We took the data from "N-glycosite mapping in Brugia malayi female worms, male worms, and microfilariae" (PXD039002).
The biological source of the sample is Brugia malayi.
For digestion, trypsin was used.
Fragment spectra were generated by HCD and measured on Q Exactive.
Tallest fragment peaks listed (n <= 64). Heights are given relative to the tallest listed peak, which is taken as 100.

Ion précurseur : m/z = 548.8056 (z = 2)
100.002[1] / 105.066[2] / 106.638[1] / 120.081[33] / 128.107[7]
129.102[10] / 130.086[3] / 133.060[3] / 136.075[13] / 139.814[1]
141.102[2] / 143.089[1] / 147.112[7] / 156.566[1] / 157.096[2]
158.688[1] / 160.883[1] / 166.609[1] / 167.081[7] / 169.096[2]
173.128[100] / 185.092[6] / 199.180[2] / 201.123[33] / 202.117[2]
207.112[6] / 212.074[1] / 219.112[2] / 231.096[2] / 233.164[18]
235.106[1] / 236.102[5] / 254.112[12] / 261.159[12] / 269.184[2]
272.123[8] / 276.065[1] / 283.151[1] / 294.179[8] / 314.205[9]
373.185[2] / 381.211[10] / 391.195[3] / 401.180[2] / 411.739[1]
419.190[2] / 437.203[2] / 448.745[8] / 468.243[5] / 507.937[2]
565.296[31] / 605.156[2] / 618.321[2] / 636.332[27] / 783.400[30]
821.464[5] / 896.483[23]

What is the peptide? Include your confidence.
SIIFAPSSFK
Confidence: near certain
Next best: none

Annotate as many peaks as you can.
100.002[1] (?) / 105.066[2] (?) / 106.638[1] (?) / 120.081[33] (imm F) / 128.107[7] (?)
129.102[10] (y1-H2O) / 130.086[3] (y1-NH3) / 133.060[3] (?) / 136.075[13] (?) / 139.814[1] (?)
141.102[2] (int(AP-CO)) / 143.089[1] (?) / 147.112[7] (y1) / 156.566[1] (?) / 157.096[2] (int(PS-CO))
158.688[1] (?) / 160.883[1] (?) / 166.609[1] (?) / 167.081[7] (int(PS-H2O)) / 169.096[2] (int(AP))
173.128[100] (a2) / 185.092[6] (int(PS)) / 199.180[2] (?) / 201.123[33] (b2) / 202.117[2] (?)
207.112[6] (int(SF-CO)) / 212.074[1] (?) / 219.112[2] (int(FA)) / 231.096[2] (?) / 233.164[18] (int(IF-CO))
235.106[1] (int(SF)) / 236.102[5] (?) / 254.112[12] (int(PSS-H2O)) / 261.159[12] (int(IF)) / 269.184[2] (?)
272.123[8] (int(PSS)) / 276.065[1] (?) / 283.151[1] (y5 2+) / 294.179[8] (y2) / 314.205[9] (b3)
373.185[2] (?) / 381.211[10] (y3) / 391.195[3] (?) / 401.180[2] (?) / 411.739[1] (?)
419.190[2] (int(PSSF)) / 437.203[2] (?) / 448.745[8] (y8 2+) / 468.243[5] (y4) / 507.937[2] (?)
565.296[31] (y5) / 605.156[2] (?) / 618.321[2] (y6-H2O) / 636.332[27] (y6) / 783.400[30] (y7)
821.464[5] (?) / 896.483[23] (y8)

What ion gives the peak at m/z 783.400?
That peak, m/z 783.400, is y7: the last 7 residues (FAPSSFK), charge 1+.